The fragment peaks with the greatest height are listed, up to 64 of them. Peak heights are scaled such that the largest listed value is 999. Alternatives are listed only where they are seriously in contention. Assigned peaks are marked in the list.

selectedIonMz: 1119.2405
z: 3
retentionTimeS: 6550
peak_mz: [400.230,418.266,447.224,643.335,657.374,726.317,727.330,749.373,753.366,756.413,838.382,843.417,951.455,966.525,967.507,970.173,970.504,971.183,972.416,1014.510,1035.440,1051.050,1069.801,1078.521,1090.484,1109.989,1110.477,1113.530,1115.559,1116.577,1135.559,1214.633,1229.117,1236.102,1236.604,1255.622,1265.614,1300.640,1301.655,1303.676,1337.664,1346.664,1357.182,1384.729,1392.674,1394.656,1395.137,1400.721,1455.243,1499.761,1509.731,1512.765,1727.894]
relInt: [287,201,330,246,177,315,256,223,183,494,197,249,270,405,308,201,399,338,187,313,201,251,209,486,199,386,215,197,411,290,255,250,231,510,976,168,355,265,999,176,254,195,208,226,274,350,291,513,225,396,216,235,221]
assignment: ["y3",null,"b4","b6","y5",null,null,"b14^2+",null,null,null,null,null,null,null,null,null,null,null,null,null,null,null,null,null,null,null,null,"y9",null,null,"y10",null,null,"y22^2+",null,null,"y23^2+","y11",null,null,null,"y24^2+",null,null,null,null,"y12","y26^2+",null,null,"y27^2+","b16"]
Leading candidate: FALDPVLKPTGDQDMVQ(deam)VVSVDELTKEPQR (confidence 0.65); or FALDPVLKPTGDQ(deam)DMVQVVSVDELTKEPQR (confidence 0.15)
Too few site-determining ions to place the modification firmly.

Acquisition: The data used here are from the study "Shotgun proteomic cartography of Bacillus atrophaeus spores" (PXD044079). The sample is from Bacillus atrophaeus ATCC 9372. Sample conditions: strain: ATCC 9372; material: spores; extract: SDS-PAGE single band, trypsin digest. Protease used: trypsin. These spectra were measured on Q Exactive HF.